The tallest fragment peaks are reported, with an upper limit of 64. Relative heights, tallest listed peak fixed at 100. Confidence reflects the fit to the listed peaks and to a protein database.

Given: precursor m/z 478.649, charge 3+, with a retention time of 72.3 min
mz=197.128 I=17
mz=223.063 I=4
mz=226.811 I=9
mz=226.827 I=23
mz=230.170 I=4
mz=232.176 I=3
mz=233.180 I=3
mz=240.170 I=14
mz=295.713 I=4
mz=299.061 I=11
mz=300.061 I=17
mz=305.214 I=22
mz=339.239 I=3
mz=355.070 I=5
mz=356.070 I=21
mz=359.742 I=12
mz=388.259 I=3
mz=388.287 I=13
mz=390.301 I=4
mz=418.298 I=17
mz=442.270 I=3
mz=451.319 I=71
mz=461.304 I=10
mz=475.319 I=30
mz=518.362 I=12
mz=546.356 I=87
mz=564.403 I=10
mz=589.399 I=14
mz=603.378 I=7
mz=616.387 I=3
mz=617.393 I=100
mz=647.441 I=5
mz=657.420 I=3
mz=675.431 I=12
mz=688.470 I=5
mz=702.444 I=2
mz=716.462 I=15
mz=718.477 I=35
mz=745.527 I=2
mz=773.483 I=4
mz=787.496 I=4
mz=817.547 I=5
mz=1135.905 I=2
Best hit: (tmtpro)-LGAAVAT(-h2o)LK(tmtpro)
Assignment confidence: fairly high, 90%
Theoretical neutral mass: 1432.9263 Da | Intensity explained: 72% | Bonds covered: 8 of 8
Annotation:
m/z 197.128: internal T(-h2o)L
m/z 305.214: whole tag
m/z 359.742: y4++
m/z 390.301: a1
m/z 418.298: b1
m/z 451.319: y1
m/z 475.319: b2
m/z 518.362: a3
m/z 546.356: b3
m/z 564.403: y2
m/z 589.399: a4
m/z 617.393: b4
m/z 647.441: y3
m/z 688.470: a5
m/z 716.462: b5
m/z 718.477: y4
m/z 787.496: b6
m/z 817.547: y5

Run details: Cleaved with trypsin. Recorded on Orbitrap Fusion Lumos.